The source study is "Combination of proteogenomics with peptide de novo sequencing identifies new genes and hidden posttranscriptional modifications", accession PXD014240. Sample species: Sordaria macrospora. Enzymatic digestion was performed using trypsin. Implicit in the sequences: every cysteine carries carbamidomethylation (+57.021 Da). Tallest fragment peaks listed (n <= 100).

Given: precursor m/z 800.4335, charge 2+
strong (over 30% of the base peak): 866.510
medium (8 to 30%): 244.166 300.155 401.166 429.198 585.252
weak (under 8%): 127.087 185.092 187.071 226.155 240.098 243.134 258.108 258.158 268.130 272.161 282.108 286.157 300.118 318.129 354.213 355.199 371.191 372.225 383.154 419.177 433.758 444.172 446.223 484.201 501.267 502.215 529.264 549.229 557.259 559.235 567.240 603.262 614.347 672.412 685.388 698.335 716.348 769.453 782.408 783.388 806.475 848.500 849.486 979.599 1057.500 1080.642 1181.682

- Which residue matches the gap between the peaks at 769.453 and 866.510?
  The residue mass of proline (P) is 97.053, which matches the gap of 97.057.

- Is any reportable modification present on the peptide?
  Yes - acetylation on the N-terminus.

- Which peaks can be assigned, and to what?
  769.453 = y(7); 866.510 = y(8) +P; 433.758 = y(8)++; 979.599 = y(9) +I; 1080.642 = y(10) +T; 1181.682 = y(11) +T; 318.129 = b(3) +(ac)-SST; 419.177 = b(4) +T; 848.500 = y(8)-H2O; 849.486 = y(8)-NH3; 300.118 = b(3)-H2O; 401.166 = b(4)-H2O; 502.215 = b(5)-H2O; 603.262 = b(6)-H2O; 716.348 = b(7)-H2O; 185.092 = PS internal

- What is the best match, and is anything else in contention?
  1. (ac)-SSTTTTIPPPSSLIR	0.99

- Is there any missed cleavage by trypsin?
  None.